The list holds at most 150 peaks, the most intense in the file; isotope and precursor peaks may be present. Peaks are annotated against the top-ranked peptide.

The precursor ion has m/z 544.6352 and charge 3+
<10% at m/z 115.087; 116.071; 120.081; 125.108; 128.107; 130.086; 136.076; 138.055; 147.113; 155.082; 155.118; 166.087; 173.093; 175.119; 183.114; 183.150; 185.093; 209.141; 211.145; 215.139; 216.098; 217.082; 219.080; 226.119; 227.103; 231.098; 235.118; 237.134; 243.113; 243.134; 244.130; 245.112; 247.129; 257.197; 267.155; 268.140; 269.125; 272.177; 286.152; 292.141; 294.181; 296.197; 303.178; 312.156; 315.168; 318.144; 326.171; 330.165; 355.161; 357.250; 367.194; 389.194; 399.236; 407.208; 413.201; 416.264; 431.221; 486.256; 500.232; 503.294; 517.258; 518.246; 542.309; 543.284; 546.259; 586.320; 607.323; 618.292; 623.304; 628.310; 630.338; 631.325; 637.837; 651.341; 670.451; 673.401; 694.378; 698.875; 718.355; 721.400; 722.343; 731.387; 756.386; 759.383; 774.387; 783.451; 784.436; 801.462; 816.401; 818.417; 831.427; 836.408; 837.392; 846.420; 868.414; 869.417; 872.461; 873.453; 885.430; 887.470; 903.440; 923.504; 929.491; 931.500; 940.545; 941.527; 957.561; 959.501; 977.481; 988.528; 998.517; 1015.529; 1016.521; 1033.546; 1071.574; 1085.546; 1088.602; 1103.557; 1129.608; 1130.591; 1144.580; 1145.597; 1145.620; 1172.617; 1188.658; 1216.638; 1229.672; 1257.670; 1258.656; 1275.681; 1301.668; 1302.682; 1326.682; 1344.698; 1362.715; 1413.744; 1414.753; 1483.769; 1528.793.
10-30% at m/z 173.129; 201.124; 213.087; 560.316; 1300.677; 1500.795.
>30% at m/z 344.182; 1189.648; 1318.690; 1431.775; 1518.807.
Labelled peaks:
y13: 1518.807
y12: 1431.775
y11: 1318.690
y10: 1189.648
LET internal: 344.182
a2: 173.129
y13-H2O: 1500.795
ET-H2O internal: 213.087
y5: 560.316
b2: 201.124
y11-H2O: 1300.677
y1: 175.119
y7: 801.462
y9: 1088.602
y10-NH3: 1172.617
y6: 673.401
LE-CO internal: 215.139
y9-NH3: 1071.574
b3-H2O: 296.197
LE internal: 243.134
y4: 503.294
y8: 957.561
y2-NH3: 286.152
b8: 959.501
b2-H2O: 183.114
b11: 1216.638
y7-NH3: 784.436
ET internal: 231.098
LET-H2O internal: 326.171
y2: 303.178
y3: 416.264
b10: 1129.608
SLE internal: 330.165
a8: 931.500
y10-H2O^2+: 586.320
y7-H2O: 783.451
y3-NH3: 399.236
TMRQ internal: 517.258
SLE-H2O internal: 312.156
y11-NH3^2+: 651.341
y5-H2O: 542.309
Candidates: {"LSLETMRQLGSLQR": "99%"}
Theoretical neutral mass: 1630.8825 Da
Mass error: +0.8 ppm
Backbone bonds with an ion: 13 of 13
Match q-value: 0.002
Protein: Ameloblastin (AMBN, Q9NP70)
Residues: 42-55
Taxon: Homo sapiens
Order taken from the database: none

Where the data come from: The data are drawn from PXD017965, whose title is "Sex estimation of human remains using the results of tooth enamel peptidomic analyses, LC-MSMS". Biological source: Homo sapiens. Enamel etched with 1.5 M HCl (three 4-min or one 10-min incubation), dried, desalted on SDB-XC StageTips; nanoLC on 50 cm C18 column, Q Exactive Plus, data-dependent HCD MS/MS. Sample conditions: material: tooth enamel (archaeological remains). The samples were not digested with a protease.